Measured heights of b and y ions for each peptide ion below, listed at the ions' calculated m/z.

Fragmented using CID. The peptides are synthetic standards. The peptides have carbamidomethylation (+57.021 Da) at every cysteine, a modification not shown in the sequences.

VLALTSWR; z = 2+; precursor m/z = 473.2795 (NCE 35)
[175.119, 12] [y1]
[213.160, 301] [b2]
[275.143, 1] [y4^2+]
[284.197, 171] [b3]
[361.198, 42] [y2]
[367.203, 31] [y6^2+]
[397.281, 142] [b4]
[423.745, 23] [y7^2+]
[448.230, 147] [y3]
[498.329, 54] [b5]
[549.278, 365] [y4]
[585.361, 19] [b6]
[662.362, 214] [y5]
[733.399, 1000] [y6]
[771.440, 11] [b7]
[846.483, 33] [y7]

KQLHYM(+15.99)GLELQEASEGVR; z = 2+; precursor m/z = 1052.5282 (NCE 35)
[331.209, 80] [y3]
[370.245, 39] [b3]
[460.251, 45] [y4]
[494.757, 19] [y9^2+]
[507.304, 158] [b4]
[547.283, 139] [y5]
[558.779, 15] [b9^2+]
[559.278, 34] [y10^2+]
[615.321, 11] [b10^2+]
[618.321, 284] [y6]
[644.331, 28] [y12^2+]
[670.367, 255] [b5]
[679.350, 22] [b11^2+]
[743.872, 25] [b12^2+]
[747.363, 171] [y7]
[779.390, 19] [b13^2+]
[799.380, 70] [y14^2+]
[817.403, 88] [b6]
[867.909, 307] [y15^2+]
[874.424, 58] [b7]
[875.422, 237] [y8]
[887.427, 83] [b15^2+]
[915.938, 25] [b16^2+]
[965.472, 27] [b17^2+]
[987.508, 88] [b8]
[988.481, 1000] [y17^2+]
[988.506, 1000] [y9]
[1116.551, 196] [b9]
[1117.548, 345] [y10]
[1229.635, 45] [b10]
[1230.632, 192] [y11]
[1287.654, 399] [y12]
[1357.693, 53] [b11]
[1434.689, 246] [y13]
[1486.736, 85] [b12]
[1557.773, 72] [b13]
[1597.753, 207] [y14]
[1644.805, 21] [b14]
[1734.812, 118] [y15]
[1773.848, 68] [b15]
[1830.869, 6] [b16]
[1929.938, 81] [b17]

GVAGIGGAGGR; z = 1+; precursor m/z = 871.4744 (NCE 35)
[285.156, 120] [b4]
[289.162, 121] [y3]
[360.199, 187] [y4]
[398.240, 145] [b5]
[417.220, 388] [y5]
[455.261, 110] [b6]
[474.242, 603] [y6]
[512.283, 132] [b7]
[583.320, 339] [b8]
[587.326, 383] [y7]
[640.341, 145] [b9]
[644.347, 962] [y8]
[697.363, 278] [b10]
[715.385, 1000] [y9]
[814.453, 187] [y10]

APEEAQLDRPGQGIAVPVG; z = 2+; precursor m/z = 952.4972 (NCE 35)
[272.160, 37] [y3]
[298.140, 4] [b3]
[371.229, 31] [y4]
[427.182, 23] [b4]
[442.266, 8] [y5]
[498.219, 16] [b5]
[554.275, 6] [b10^2+]
[555.350, 17] [y6]
[583.320, 32] [y12^2+]
[612.372, 21] [y7]
[626.278, 24] [b6]
[646.815, 19] [b12^2+]
[675.326, 29] [b13^2+]
[731.868, 100] [b14^2+]
[739.362, 32] [b7]
[739.410, 32] [y15^2+]
[740.430, 15] [y8]
[767.386, 306] [b15^2+]
[797.452, 9] [y9]
[816.921, 1000] [b16^2+]
[854.389, 80] [b8]
[865.447, 130] [b17^2+]
[868.452, 12] [y17^2+]
[894.504, 172] [y10]
[914.981, 504] [b18^2+]
[1010.490, 188] [b9]
[1050.605, 103] [y11]
[1107.543, 14] [b10]
[1164.564, 9] [b11]
[1165.632, 62] [y12]
[1278.716, 45] [y13]
[1292.623, 59] [b12]
[1349.644, 15] [b13]
[1406.775, 18] [y14]
[1462.729, 80] [b14]
[1477.812, 11] [y15]
[1533.766, 54] [b15]
[1606.855, 5] [y16]
[1632.834, 568] [b16]